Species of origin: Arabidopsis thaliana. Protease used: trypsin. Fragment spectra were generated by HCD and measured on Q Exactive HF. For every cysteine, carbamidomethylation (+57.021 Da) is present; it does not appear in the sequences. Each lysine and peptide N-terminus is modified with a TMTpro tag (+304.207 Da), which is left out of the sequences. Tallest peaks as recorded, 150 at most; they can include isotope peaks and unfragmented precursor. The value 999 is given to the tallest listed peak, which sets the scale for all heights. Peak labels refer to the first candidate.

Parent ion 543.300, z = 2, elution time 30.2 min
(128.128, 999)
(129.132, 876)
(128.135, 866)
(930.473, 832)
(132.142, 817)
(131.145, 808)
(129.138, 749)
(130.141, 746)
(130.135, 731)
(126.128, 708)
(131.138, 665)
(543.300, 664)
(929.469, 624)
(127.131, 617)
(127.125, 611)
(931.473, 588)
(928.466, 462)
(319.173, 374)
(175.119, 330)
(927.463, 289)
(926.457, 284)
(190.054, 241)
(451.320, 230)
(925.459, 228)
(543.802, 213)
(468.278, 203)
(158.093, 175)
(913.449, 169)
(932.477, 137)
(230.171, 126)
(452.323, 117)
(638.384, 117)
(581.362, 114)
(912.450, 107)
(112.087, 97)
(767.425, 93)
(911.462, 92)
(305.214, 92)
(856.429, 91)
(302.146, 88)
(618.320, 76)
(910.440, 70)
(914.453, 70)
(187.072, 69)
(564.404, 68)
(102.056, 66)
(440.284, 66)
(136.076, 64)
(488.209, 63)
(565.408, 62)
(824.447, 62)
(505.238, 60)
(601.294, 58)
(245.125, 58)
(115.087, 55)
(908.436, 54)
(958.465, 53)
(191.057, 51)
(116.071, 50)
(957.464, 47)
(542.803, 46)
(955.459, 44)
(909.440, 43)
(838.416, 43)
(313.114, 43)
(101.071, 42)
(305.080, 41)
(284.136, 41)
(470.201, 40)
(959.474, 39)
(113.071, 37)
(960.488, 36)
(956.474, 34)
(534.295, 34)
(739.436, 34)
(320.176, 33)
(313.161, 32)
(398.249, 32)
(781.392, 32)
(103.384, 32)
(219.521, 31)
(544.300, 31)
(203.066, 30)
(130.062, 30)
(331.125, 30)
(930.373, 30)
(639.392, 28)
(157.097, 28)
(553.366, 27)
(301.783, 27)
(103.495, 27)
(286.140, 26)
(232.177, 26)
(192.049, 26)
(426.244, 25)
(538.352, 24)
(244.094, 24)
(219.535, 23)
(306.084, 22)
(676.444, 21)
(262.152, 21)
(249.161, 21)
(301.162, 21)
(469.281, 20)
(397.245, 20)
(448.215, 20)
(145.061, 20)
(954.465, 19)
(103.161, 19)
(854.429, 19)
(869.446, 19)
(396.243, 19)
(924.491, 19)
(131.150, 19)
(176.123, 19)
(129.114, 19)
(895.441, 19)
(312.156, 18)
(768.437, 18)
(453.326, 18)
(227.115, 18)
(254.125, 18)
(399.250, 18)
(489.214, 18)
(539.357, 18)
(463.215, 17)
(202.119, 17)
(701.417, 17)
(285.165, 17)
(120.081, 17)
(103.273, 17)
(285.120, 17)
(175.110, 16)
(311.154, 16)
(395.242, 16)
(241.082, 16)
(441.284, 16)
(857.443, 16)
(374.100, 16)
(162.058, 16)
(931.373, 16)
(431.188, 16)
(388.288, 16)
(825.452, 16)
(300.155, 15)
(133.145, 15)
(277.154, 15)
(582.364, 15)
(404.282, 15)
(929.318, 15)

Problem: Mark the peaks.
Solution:
- 175.119: y1
- 262.152: y2
- 319.173: y3
- 448.215: y4
- 505.238: y5
- 618.320: y6
- 468.278: b1
- 581.362: b2
- 638.384: b3
- 767.425: b4
- 824.447: b5
- 158.093: y1-NH3
- 245.125: y2-NH3
- 301.162: y3-H2O
- 302.146: y3-NH3
- 431.188: y4-NH3
- 488.209: y5-NH3
- 601.294: y6-NH3
- 440.284: a1
- 553.366: a2
- 739.436: a4
- 534.295: parent-H2O 2+
- 543.300: parent 2+
- 244.094: internal GEG
- 300.155: internal IGE
- 331.125: internal GEGS
- 102.056: immonium E
- 112.087: immonium R-NH3
- 129.114: immonium R
- 136.076: immonium Y
- 305.214: intact tag
- 126.128: reporter ion
- 127.125: reporter ion
- 127.131: reporter ion
- 128.128: reporter ion
- 128.135: reporter ion
- 129.132: reporter ion
- 129.138: reporter ion
- 130.135: reporter ion
- 130.141: reporter ion
- 131.138: reporter ion
- 131.145: reporter ion
- 131.150: reporter ion
- 132.142: reporter ion
- 133.145: reporter ion
- 176.123: y1 isotope
- 320.176: y3 isotope
- 441.284: a1 isotope
- 469.281: b1 isotope
- 489.214: y5-NH3 isotope
- 543.802: parent 2+ isotope
- 544.300: parent 2+ 2nd isotope
- 582.364: b2 isotope
- 639.392: b3 isotope
- 825.452: b5 isotope

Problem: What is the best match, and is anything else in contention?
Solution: YIGEGSR
Conf.: very strong

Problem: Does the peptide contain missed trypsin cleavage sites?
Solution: None were missed.

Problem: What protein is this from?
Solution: 26S proteasome regulatory subunit 8 homolog A (RPT6A, Q9C5U3), residues 235 to 241; it is shared, with other genes numbering 2.

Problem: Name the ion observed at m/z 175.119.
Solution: The peak at m/z 175.119 is assigned to y1, which represents the last residue (R), charge 1+.